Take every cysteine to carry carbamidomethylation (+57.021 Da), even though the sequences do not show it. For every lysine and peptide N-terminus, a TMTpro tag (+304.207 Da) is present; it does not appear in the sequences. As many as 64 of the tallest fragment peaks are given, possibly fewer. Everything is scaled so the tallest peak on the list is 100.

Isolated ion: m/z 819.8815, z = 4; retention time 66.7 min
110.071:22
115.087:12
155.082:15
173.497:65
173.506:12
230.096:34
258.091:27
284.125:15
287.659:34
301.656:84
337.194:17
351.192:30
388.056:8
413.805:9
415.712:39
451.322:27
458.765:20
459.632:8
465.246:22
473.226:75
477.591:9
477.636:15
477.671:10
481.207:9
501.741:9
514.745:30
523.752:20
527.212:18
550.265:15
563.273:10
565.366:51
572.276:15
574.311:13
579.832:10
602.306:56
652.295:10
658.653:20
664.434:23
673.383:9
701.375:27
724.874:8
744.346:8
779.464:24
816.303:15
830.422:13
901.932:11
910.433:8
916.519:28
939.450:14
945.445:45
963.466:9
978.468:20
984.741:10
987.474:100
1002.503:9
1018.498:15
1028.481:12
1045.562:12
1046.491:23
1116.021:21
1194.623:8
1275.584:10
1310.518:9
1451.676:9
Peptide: CHVEDTPCPGEQDSSDIEHDVNK, very strong, 99%
Mods: only the fixed ones
Elemental formula: C122[13C]14H212N34[15N]4O51S2
Intensity explained: 77%
Backbone bonds with an ion: 16 of 22
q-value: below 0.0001
Taxon: Mus musculus
Neutral mass: 3275.497 Da
Assigned peaks: 110.071 (H immonium), 155.082 (int(PG)), 230.096 (int(PC-28)), 258.091 (int(PC)), 284.125 (int(PGE)), 301.656 (b2^2), 351.192 (b3^2), 415.712 (b4^2), 451.322 (y1), 458.765 (y5^2), 465.246 (b1), 473.226 (b5^2), 481.207 (int(HVED)), 514.745 (b6-18^2), 523.752 (b6^2), 527.212 (int(PGEQD)), 563.273 (b7-18^2), 565.366 (y2), 572.276 (b7^2), 574.311 (a2), 579.832 (y7^2), 602.306 (b2), 652.295 (b8^2), 658.653 (y15^3), 664.434 (y3), 673.383 (a3), 701.375 (b3), 744.346 (y17^3), 779.464 (y4), 830.422 (b4), 901.932 (y13-17^2), 910.433 (y13^2), 916.519 (y5), 945.445 (b5), 978.468 (y15-18^2), 987.474 (y15^2), 1018.498 (a6), 1028.481 (b6-18), 1045.562 (y6), 1046.491 (b6), 1116.021 (y17^2)

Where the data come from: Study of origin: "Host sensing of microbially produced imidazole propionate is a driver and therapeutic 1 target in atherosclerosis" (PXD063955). Taxonomy: Mus musculus. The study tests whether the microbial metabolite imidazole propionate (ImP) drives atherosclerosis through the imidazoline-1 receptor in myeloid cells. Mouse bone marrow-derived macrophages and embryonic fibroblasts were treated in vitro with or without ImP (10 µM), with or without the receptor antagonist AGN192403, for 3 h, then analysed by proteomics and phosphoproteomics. Digestion was done with trypsin. Instrument and fragmentation method: Orbitrap Fusion, HCD.